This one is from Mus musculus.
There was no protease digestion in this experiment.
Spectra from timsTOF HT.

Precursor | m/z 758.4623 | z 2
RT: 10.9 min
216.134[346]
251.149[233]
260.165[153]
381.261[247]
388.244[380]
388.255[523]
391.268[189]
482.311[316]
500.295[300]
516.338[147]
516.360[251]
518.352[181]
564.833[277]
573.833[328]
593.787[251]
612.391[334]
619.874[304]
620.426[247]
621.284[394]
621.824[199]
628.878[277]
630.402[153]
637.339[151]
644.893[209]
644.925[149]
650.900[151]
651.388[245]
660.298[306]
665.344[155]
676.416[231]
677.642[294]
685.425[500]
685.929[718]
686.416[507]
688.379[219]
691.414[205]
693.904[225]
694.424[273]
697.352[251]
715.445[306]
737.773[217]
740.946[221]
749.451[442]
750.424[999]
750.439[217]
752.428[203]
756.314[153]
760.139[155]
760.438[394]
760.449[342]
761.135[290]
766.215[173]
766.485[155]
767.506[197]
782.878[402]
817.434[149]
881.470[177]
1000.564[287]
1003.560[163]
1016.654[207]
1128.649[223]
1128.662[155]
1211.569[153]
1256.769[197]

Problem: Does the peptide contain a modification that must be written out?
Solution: Negative.

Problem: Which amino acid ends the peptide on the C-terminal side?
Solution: Q (glutamine).

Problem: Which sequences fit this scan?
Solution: SKNGIHLHLKKLQ - 99%

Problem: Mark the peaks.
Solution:
| m/z | ion |
|---|---|
| 260.165 | y2 |
| 388.255 | y3 |
| 516.360 | y4 |
| 766.485 | y6 |
| 1016.654 | y8 |
| 650.900 | y11++ |
| 216.134 | b2 |
| 637.339 | b6 |
| 750.424 | b7 |
| 1000.564 | b9 |
| 1128.662 | b10 |
| 564.833 | b10++ |
| 1256.769 | b11 |
| 628.878 | b11++ |
| 685.425 | b12++ |
| 619.874 | b11-H2O++ |
| 676.416 | b12-H2O++ |
| 749.451 | parent-H2O++ |
| 685.929 | b12++ 13C |